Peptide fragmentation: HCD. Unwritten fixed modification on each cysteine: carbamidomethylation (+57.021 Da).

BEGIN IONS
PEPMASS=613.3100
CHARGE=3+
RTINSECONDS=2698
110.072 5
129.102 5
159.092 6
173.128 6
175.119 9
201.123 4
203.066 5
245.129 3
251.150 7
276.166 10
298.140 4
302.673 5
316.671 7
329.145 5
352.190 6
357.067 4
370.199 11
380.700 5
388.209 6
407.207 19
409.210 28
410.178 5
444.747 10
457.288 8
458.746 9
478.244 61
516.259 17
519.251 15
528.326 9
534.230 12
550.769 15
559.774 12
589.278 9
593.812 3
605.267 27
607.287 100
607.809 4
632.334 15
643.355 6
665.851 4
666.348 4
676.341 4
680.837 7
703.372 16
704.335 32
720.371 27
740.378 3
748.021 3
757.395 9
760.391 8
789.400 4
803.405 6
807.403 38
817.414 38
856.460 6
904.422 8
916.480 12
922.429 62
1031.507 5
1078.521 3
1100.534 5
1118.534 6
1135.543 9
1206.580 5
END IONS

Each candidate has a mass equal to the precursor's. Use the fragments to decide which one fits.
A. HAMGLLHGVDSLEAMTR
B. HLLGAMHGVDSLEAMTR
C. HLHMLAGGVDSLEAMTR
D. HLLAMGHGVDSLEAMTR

Option C.

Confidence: fairly high
Assignments: imm H 110.072, internal SL-CO 173.128, y1 175.119, internal SL 201.123, internal DS 203.066, b2 251.150, y2 276.166, b5^2 316.671, internal GGVD 329.145, b6^2 352.190, b3-H2O 370.199, b7^2 380.700, b3 388.209, y3 407.207, b8^2 409.210, b9^2 458.746, y4 478.244, b10^2 516.259, b4 519.251, b11-H2O^2 550.769, b11^2 559.774, y5-H2O 589.278, y5 607.287, b5 632.334, b13^2 680.837, b6 703.372, y6 720.371, b7 760.391, y7-H2O 789.400, y7 807.403, b8 817.414, y8-H2O 904.422, b9 916.480, y8 922.429, b10 1031.507, y10 1078.521, b11-H2O 1100.534, b11 1118.534, y11 1135.543, y12 1206.580